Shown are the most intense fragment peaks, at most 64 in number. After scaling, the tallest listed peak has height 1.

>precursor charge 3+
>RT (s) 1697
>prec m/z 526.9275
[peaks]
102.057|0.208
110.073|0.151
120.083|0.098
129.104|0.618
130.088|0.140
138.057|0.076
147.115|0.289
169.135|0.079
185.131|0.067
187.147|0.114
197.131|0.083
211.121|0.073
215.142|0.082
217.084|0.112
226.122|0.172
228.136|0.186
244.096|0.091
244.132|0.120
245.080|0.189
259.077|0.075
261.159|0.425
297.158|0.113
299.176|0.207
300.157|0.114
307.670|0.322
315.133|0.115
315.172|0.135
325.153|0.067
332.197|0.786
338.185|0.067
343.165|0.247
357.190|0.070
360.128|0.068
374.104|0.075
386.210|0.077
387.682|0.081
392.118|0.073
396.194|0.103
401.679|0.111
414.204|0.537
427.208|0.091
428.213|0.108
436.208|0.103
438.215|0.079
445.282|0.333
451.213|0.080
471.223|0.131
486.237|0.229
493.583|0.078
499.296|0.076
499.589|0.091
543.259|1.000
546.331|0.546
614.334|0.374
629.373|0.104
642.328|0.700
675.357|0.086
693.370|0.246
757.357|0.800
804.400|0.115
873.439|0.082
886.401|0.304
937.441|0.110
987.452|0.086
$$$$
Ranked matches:
1) AREEGVDEM[Oxidation]TIANK (prob. 99%)
Chemical formula: C63H107N19O26S | Calculated monoisotopic mass: 1577.7355 Da | Precursor error: +15.9 ppm | Share of listed intensity explained: 71% | Bond coverage: 12 of 13 | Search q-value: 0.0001 | Precursor neutral mass: 1577.761 Da
Interpreted peaks: imm E (102.057), y1-H2O (129.104), y1-NH3 (130.088), y1 (147.115), int(IA) (185.131), int(TI-CO) (187.147), int(TI-H2O) (197.131), b2-NH3 (211.121), int(TI) (215.142), int(DE-CO) (217.084), y2-NH3 (244.132), int(DE) (245.080), y2 (261.159), int(IAN) (299.176), y3-NH3 (315.172), y3 (332.197), y6-H2O++ (338.185), b3 (357.190), int(DEM[Oxidation]-H2O) (374.104), int(DEM[Oxidation]) (392.118), y4 (445.282), y12+++ (451.213), b4 (486.237), b5 (543.259), y5 (546.331), a6 (614.334), y6-CH4SO (629.373), b6 (642.328), y6-H2O (675.357), y6 (693.370), b7 (757.357), y7-H2O (804.400), y8-CH4SO (873.439), b8 (886.401), y8 (937.441)

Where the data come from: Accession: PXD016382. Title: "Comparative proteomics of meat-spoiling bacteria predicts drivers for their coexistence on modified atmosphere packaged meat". Protease for the digest: trypsin. Recorded with HCD fragmentation (instrument: Q Exactive HF-X).